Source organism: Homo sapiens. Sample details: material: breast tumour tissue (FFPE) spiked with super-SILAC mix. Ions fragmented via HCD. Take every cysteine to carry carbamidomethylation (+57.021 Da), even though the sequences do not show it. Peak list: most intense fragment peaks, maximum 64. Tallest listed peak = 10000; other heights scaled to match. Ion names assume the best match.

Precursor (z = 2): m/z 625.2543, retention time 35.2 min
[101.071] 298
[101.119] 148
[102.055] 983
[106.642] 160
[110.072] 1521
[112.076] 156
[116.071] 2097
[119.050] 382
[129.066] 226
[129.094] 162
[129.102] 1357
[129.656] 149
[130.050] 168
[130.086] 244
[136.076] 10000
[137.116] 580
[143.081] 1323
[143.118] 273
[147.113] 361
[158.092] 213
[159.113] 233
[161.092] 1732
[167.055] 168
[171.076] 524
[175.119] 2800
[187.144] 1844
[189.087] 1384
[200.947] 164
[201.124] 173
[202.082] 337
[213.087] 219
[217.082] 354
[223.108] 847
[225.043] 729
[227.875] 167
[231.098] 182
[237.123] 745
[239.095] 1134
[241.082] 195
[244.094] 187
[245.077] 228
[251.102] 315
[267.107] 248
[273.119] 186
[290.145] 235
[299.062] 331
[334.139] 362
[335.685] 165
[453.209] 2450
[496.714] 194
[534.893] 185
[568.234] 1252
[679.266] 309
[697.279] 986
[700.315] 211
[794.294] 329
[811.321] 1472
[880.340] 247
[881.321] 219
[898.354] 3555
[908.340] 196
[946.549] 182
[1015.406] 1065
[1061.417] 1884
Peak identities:
ion	m/z
y1	175.119
y2	290.145
y3	453.209
y4	568.234
y5	697.279
y6	811.321
y7	898.354
y8	1061.417
b2	189.087
y1-NH3	158.092
y2-NH3	273.119
y5-H2O	679.266
y6-NH3	794.294
y7-H2O	880.340
y7-NH3	881.321
b2-H2O	171.076
b3-H2O	334.139
a2	161.092
int. SN	202.082
int. ED-CO	217.082
int. YS-CO	223.108
int. NE	244.094
int. ED	245.077
int. YS	251.102
imm(E)	102.055
imm(Y)	136.076
Possible peptides:
1. STYSNEDYDR, 99%
PTMs: none
Calculated mass: 1248.4895 Da
Protein: Neurabin-2 (PPP1R9B, Q96SB3)
Organism: Homo sapiens
Observed mass: 1248.494 Da